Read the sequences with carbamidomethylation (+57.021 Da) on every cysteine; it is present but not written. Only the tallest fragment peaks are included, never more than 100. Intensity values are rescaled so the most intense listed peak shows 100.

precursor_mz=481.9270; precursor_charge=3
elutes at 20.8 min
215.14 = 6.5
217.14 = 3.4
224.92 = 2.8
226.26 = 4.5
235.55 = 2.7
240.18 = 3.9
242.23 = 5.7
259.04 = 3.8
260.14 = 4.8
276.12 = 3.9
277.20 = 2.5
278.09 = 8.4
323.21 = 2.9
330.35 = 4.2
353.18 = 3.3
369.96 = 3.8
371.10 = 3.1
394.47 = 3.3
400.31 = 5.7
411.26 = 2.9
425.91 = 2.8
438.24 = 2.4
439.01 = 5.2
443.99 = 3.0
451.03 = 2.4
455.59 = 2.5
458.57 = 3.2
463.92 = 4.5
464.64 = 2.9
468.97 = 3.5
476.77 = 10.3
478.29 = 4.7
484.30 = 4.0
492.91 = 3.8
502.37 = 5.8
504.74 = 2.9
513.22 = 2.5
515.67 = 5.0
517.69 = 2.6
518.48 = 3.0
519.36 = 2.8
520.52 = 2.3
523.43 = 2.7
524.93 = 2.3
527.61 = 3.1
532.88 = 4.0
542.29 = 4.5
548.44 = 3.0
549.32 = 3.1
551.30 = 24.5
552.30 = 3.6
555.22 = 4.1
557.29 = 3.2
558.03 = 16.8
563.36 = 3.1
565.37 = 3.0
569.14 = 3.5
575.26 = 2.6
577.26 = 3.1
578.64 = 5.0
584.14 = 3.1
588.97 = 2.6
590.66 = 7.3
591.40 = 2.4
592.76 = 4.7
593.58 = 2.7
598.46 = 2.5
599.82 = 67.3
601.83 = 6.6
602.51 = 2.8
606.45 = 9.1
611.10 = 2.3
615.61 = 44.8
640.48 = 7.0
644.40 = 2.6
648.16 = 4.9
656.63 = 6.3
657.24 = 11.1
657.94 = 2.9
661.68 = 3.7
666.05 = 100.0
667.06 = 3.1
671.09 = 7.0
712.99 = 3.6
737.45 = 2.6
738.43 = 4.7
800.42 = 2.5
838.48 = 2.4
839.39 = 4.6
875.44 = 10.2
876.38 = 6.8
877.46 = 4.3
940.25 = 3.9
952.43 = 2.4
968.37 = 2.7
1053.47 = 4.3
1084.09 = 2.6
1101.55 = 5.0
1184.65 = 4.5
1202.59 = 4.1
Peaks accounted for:
- 666.05: y10++
- 615.61: y9++
- 558.03: y8++
- 657.24: y10-H2O++ or y10-NH3++
- 606.45: y9-H2O++ or b5
- 278.09: y2
- 215.14: b2
- 1053.47: b8
- 838.48: y6
Leading candidate: LTDFERYKLMK 0.99
Modified residues: none | Calculated mass: 1442.7592 Da | Bond coverage: 6 of 10 | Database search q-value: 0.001 | Protein match: Large ribosomal subunit protein eL14 (rpl-14, Q9XVE9) | Position in protein: 104-114 | Measured neutral mass: 1442.759 Da

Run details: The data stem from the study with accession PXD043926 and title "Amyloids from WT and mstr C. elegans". This one is from Caenorhabditis elegans. Experimental condition: strain: N2; genotype: wild type; material: whole worms; time: young adult; extract: amyloid enrichment (water-recovered, NaCl-precipitated insoluble fraction). Digestion enzyme: trypsin. MS instrument: Orbitrap Fusion Lumos | fragmentation: HCD. Fragment m/z values are accurate only to about 0.5.